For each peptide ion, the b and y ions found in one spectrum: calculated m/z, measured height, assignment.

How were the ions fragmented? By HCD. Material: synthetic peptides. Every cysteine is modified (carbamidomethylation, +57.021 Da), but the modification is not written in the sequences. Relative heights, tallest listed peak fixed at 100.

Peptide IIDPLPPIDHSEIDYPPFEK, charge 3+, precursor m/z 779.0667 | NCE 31
147.113; 3 "y1"
227.175; 17 "b2"
276.155; 3 "y2"
309.168; 1 "y5^2"
342.202; 13 "b3"
423.224; 15 "y3"
439.255; 4 "b4"
520.277; 9 "y4"
552.339; 1 "b5"
617.329; 38 "y5"
681.322; 1 "y11^2"
738.836; 1 "y12^2"
780.393; 21 "y6"
795.378; 1 "y13^2"
843.904; 9 "y14^2"
892.430; 100 "y15^2"
895.420; 4 "y7"
948.973; 2 "y16^2"
997.499; 7 "y17^2"
1008.504; 2 "y8"
1055.012; 5 "y18^2"
1111.554; 1 "y19^2"
1137.546; 1 "y9"
1224.578; 3 "y10"
1361.637; 5 "y11"
1476.664; 2 "y12"
1589.748; 1 "y13"
1686.801; 3 "y14"
1783.854; 3 "y15"

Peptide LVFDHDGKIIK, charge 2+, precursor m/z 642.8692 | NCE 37
147.113; 100 "y1"
213.160; 78 "b2"
260.197; 56 "y2"
360.228; 2 "b3"
373.281; 13 "y3"
405.745; 43 "y7^2"
456.732; 6 "b8^2"
463.259; 22 "y8^2"
475.255; 4 "b4"
501.376; 6 "y4"
513.274; 9 "b9^2"
536.793; 37 "y9^2"
558.397; 40 "y5"
586.327; 14 "y10^2"
612.314; 10 "b5"
673.424; 33 "y6"
727.341; 25 "b6"
784.362; 11 "b7"
810.483; 38 "y7"
912.457; 43 "b8"
925.510; 25 "y8"
1025.542; 15 "b9"
1072.579; 40 "y9"
1138.625; 5 "b10"
1171.647; 2 "y10"

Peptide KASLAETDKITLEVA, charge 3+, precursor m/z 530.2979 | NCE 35
189.123; 100 "y2"
200.139; 23 "b2"
287.171; 8 "b3"
318.166; 3 "y3"
400.255; 27 "b4"
471.293; 33 "b5"
472.756; 6 "b9^2"
495.279; 4 "y9^2"
529.298; 20 "b10^2"
579.822; 41 "b11^2"
600.335; 39 "b6"
636.364; 34 "b12^2"
700.885; 34 "b13^2"
701.383; 36 "b7"
750.419; 6 "b14^2"
816.410; 33 "b8"
944.505; 19 "b9"
1057.589; 12 "b10"
1158.636; 4 "b11"